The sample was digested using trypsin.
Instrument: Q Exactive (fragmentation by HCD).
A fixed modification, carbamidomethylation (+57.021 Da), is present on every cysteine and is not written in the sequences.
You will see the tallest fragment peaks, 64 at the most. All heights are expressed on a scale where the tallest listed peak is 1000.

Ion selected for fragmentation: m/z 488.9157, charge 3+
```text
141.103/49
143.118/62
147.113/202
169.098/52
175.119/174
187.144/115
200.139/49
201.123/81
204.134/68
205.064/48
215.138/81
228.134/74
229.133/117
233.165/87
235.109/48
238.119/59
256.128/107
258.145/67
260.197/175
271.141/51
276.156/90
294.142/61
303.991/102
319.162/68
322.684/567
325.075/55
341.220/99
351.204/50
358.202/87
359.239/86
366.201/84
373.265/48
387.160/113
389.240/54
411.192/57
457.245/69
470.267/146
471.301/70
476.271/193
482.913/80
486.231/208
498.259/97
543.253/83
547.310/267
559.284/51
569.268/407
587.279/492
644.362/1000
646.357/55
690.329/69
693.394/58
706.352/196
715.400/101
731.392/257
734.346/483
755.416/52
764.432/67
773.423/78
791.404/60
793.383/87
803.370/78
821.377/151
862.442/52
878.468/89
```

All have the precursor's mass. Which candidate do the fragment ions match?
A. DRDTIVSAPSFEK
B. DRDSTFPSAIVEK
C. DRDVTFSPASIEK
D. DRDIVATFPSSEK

DRDVTFSPASIEK, listed as C.

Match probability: 99%
Peak identities: y6+ = 644.362, y6++ = 322.684, b5+ = 587.279, b6+ = 734.346, b5-H2O+ = 569.268, y5+ = 547.310, y7+ = 731.392, b4+ = 486.231, y1+ = 147.113, a6+ = 706.352, y4+ = 476.271, b7+ = 821.377, b3+ = 387.160, internal SPA = 256.128, internal PASIE = 498.259, y2+ = 276.156, y8+ = 878.468, a7+ = 793.383, y7++ = 366.201, internal VT = 201.123, precursor-H2O+++ = 482.913, b7-H2O+ = 803.370, y2-H2O+ = 258.145, b5++ = 294.142, internal SPA-H2O = 238.119, b7++ = 411.192, y3+ = 389.240, internal PA = 169.098, a5+ = 559.284, internal PA-CO = 141.103, b4-NH3++ = 235.109